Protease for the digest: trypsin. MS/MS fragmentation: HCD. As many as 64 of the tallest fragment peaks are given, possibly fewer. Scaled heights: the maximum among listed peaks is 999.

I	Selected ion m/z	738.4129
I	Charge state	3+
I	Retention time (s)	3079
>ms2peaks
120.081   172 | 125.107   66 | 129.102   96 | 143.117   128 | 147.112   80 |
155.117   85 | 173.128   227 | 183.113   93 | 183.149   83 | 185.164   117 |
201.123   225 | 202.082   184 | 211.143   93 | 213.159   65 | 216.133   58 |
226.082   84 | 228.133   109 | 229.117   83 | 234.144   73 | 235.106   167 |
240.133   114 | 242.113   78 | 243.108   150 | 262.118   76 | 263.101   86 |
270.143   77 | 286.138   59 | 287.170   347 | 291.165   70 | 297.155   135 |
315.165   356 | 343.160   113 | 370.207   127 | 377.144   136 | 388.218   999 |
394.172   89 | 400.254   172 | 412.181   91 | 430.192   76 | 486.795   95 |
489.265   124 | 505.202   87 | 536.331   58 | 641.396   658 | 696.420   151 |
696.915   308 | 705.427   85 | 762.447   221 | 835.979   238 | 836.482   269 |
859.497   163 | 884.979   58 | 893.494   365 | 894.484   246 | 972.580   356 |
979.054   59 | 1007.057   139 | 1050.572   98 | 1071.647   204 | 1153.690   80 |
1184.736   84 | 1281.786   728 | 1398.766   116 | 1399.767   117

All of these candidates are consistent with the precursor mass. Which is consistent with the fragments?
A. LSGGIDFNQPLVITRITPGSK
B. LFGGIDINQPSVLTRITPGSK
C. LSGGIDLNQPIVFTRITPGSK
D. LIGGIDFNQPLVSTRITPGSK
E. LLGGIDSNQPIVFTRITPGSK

A; LSGGIDFNQPLVITRITPGSK. The b and y ion matches total 21 for A, 11 for B, 12 for C, 7 for D and 7 for E.

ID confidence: 99%
Peak assignments: 120.08 Imm-F | 129.10 y1-H2O | 147.11 y1 | 173.13 a2 | 183.11 b2-H2O | 183.15 internal-PL-CO | 185.16 internal-LV-CO | 201.12 b2 | 202.08 internal-SGG | 211.14 internal-PL | 213.16 internal-LV | 216.13 y2-H2O | 228.13 internal-GGI | 229.12 internal-ID | 234.14 y2 | 235.11 internal-DF-CO | 240.13 b3-H2O | 242.11 internal-PGS | 243.11 internal-NQ | 262.12 internal-FN | 263.10 internal-DF | 286.14 internal-GID | 287.17 a4 | 291.17 y3 | 297.16 b4-H2O | 315.17 b4 | 343.16 internal-GGID | 370.21 y4-H2O | 377.14 internal-DFN | 388.22 y4 | 486.80 y9++ | 489.27 y5 | 505.20 internal-DFNQ | 536.33 y10++ | 641.40 y12++ | 696.42 y13-H2O++ | 696.92 y13-NH3++ | 705.43 y13++ | 762.45 y14++ | 835.98 y15++ | 836.48 y15++ isotope | 859.50 y8 | 884.98 y16-NH3++ | 893.49 y16++ | 972.58 y9 | 1007.06 y19++ | 1050.57 y20++ | 1071.65 y10 | 1184.74 y11 | 1281.79 y12